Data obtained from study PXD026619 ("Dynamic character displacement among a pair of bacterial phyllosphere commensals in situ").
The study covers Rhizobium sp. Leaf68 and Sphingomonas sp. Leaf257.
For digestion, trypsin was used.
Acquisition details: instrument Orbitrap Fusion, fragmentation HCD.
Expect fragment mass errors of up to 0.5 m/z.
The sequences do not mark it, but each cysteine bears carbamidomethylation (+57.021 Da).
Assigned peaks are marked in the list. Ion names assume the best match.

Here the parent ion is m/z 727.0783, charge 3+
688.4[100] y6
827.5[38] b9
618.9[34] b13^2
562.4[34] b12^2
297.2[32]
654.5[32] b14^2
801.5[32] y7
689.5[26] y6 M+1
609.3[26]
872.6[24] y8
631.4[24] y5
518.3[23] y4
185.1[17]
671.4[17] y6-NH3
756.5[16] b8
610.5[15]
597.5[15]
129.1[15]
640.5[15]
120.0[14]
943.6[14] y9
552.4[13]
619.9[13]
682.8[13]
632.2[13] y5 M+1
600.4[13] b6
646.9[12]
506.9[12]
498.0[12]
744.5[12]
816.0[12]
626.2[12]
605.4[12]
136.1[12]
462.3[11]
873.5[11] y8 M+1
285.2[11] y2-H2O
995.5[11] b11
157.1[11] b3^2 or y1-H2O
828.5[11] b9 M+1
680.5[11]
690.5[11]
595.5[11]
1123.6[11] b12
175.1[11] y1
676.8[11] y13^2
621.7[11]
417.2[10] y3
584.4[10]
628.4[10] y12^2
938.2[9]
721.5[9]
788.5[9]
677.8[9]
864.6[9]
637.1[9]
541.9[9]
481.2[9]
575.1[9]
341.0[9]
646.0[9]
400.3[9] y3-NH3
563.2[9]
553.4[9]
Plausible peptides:
* KAIAESGVAPAQIAAIGITNQR	0.99
Mods: none
Chemical formula: C94H163N29O30
Precursor mass error: +0.5 ppm
Explained intensity: 54%
Bonds covered: 14 of 21
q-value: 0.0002
Protein: Glycerol kinase (glpK, A0ABU5LVN3)
Protein positions: 61-82
Measured neutral mass: 2178.213 Da